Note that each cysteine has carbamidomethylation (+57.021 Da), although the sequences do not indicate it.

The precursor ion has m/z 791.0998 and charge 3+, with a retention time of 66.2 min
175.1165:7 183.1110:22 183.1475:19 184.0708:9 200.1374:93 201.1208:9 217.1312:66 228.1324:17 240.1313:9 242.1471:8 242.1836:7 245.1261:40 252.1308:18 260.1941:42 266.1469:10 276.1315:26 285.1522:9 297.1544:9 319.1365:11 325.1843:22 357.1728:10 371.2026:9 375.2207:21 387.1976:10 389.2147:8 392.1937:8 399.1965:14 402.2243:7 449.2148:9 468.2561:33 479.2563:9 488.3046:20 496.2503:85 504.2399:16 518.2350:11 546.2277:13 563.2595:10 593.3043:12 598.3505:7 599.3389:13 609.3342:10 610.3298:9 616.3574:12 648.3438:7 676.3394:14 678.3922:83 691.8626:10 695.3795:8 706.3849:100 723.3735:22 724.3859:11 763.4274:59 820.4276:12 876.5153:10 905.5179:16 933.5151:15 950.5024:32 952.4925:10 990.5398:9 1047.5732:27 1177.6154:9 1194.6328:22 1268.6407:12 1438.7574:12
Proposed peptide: NLPPGPFPIPFFGNIFQLDLK
Confidence in the match: 0.99
Could also be: none
PTMs: none | Monoisotopic mass: 2370.2776 Da | Precursor error: -0.0 ppm | Backbone bonds with an ion: 14 of 20 | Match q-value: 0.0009 | Neutral mass: 2370.278 Da | Termini: one end was not made by the enzyme | Residues the ladder does not order: N1-L2, P4-G5, P6-F7, P10-F11, G13-N14, L20-K21
Annotated peaks:
ion	m/z
a2	200.1374
b2	228.1324
y2-H2O	242.1836
internal PPG	252.1308
y2	260.1941
internal GNI	285.1522
internal FGN	319.1365
b3	325.1843
internal QLD	357.1728
y3	375.2207
internal IFQ	389.2147
internal PFF	392.1937
internal PGPF	399.1965
internal PFFG	449.2148
b5	479.2563
y4	488.3046
internal PPGPF	496.2503
internal FQLD	504.2399
internal PFFGN	563.2595
internal PPGPFP	593.3043
y5-H2O	598.3505
y5-NH3	599.3389
internal PGPFPI	609.3342
y5	616.3574
internal PFFGNI	676.3394
a7	695.3795
b7	723.3735
y6	763.4274
b8	820.4276
y7	876.5153
a9	905.5179
b9	933.5151
y9	1047.5732
y10-NH3	1177.6154
y10	1194.6328
y12	1438.7574

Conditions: Sample conditions: genotype: wild type. Cleavage enzyme: trypsin. Fragmentation | HCD.